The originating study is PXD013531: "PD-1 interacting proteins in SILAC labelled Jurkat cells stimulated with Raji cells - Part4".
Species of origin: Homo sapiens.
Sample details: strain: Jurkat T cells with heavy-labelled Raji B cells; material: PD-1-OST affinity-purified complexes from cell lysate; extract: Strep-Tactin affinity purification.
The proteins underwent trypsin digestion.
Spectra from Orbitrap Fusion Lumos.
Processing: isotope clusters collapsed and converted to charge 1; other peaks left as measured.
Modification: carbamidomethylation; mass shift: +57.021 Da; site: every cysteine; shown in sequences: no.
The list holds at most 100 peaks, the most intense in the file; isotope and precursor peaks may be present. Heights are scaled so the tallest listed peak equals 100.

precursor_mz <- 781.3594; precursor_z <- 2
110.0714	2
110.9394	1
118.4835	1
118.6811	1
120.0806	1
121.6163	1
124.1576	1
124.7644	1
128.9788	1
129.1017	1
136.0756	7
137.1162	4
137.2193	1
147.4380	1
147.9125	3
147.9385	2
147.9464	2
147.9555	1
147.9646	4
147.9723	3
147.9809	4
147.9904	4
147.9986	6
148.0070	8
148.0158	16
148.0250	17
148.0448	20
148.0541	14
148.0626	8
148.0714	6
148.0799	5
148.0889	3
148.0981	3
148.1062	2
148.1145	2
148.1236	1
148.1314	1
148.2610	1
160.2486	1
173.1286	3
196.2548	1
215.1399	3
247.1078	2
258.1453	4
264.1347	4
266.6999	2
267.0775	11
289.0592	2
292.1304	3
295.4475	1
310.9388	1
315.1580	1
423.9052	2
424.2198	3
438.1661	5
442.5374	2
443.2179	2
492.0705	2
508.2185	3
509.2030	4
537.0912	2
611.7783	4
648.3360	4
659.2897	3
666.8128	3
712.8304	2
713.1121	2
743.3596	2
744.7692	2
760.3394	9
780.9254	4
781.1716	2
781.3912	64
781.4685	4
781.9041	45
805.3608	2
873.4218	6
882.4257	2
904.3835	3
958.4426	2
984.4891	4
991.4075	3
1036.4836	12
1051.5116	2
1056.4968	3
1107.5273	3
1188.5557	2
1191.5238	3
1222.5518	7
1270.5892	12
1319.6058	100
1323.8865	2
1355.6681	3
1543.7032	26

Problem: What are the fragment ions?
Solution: y2 315.16 | y3 443.22 | y5 659.29 | y6 760.34 | y7 873.42 | y8 1036.48 | y9 1107.53 | y10 1270.59 | b2 292.13 | y1-H2O 137.12 | b3-NH3 438.17 | b4-H2O 508.22 | b4-NH3 509.20 | a2 264.13 | immonium Y 136.08

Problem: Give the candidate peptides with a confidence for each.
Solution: QYYAYLTDTQCK[Label:13C(6)15N(2)], probability 99%

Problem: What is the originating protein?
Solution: Phosphatidylserine synthase 1 (PTDSS1, P48651), residues 337 to 348.

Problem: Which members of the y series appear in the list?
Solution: y2, y3, y5, y6, y7, y8, y9 and y10.

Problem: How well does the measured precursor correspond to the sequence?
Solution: The theoretical m/z is 781.3578, which gives an error of +2.1 ppm.